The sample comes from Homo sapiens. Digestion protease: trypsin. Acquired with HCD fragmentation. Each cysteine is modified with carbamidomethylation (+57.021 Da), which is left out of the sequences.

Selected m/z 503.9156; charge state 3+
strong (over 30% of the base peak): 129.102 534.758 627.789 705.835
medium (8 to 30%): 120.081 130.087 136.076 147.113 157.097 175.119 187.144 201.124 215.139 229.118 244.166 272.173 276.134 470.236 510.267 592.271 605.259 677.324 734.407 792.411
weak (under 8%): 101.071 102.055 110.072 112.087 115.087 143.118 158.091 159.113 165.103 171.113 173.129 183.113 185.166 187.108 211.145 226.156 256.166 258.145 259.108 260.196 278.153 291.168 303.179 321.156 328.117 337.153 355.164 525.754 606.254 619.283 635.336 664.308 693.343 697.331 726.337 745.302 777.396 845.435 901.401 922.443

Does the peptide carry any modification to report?
No, none.

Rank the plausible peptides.
- VGVADEGRTDTAYR (secure)

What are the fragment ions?
  175.12 y1
  510.27 y4
  726.34 y6
  470.24 y8^2
  534.76 y9^2
  592.27 y10^2
  627.79 y11^2
  677.32 y12^2
  705.84 y13^2
  157.10 b2
  256.17 b3
  158.09 y1-NH3
  321.16 y2-NH3
  355.16 y6-NH3^2
  922.44 y8-NH3
  525.75 y9-H2O^2
  129.10 a2
  143.12 int(VA-CO)
  171.11 int(VA)
  102.06 Imm-E
  112.09 Imm-R-NH3
  136.08 Imm-Y

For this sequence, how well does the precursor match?
Using the theoretical m/z of 503.9146, one obtains an error of +2.0 ppm.

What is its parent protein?
Alanine--tRNA ligase, mitochondrial (AARS2, Q5JTZ9), residues 309 to 322.

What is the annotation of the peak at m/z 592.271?
m/z 592.271 is y10^2: the last 10 residues (DEGRTDTAYR), charge 2+.